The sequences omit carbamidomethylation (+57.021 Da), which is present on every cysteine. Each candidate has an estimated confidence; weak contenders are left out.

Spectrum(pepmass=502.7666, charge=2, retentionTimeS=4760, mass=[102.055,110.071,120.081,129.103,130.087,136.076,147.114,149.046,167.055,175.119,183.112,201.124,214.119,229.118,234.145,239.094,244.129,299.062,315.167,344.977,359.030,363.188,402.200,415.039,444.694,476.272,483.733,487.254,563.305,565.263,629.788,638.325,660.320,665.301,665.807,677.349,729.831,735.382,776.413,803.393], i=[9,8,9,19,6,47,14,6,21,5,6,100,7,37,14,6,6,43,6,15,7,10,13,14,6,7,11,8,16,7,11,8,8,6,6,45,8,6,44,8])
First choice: DLVNSIESK
Posterior probability: 99%
Modifications: none; Monoisotopic mass: 1003.5186 Da; Precursor mass error: +0.1 ppm; Share of listed intensity explained: 54%; Bonds covered: 7 of 8; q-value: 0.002; Source protein: Cytochrome b-c1 complex subunit 1, mitochondrial (COR1, P07256); Residues: 218-226; Observed mass: 1003.519 Da; Termini: one end was not made by the enzyme
What each peak is: a2 at 201.124, y6 at 677.349, y7 at 776.413, b2 at 229.118, y1-18 at 129.103, y5 at 563.305, y2 at 234.145, y1 at 147.114, y3 at 363.188, immonium E at 102.055, y6-17 at 660.320, y4 at 476.272, VN internal at 214.119, y1-17 at 130.087, NSI internal at 315.167

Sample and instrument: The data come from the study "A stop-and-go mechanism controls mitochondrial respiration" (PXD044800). The sample comes from Saccharomyces cerevisiae. Experimental condition: material: mitochondria. The protease here was trypsin. Which instrument? Orbitrap Exploris 480.